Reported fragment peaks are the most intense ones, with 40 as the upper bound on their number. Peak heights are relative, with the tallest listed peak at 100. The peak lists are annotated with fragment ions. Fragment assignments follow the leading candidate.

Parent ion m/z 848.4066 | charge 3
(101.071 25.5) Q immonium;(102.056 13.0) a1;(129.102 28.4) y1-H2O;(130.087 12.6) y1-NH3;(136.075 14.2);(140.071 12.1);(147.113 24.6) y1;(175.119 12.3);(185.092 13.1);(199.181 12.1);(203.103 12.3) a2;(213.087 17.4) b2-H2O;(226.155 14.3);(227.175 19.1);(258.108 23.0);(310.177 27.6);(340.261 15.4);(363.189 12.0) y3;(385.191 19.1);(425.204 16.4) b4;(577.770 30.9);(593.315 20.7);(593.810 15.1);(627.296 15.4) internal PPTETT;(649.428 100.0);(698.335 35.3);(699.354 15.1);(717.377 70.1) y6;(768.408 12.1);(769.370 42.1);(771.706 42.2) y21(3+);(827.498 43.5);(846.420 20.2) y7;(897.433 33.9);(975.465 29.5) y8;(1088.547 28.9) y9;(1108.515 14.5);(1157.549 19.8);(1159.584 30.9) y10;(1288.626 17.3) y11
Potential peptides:
1) ETPPTETTAAQQEALEEPKETDK (90%)
Modifications: none | Chemical formula: C106H171N27O45 | Error: +2.3 ppm | Share of listed intensity explained: 42% | Backbone bonds with an ion: 10 of 22 | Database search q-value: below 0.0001 | Taxon: Drosophila melanogaster | Order not fixed by the main ion series: E1-T2, T5-Q12, P18-E20, T21-D22

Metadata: Taxon: Drosophila melanogaster. Proteins were cut into peptides with trypsin. Instrument and fragmentation method: Q Exactive, HCD.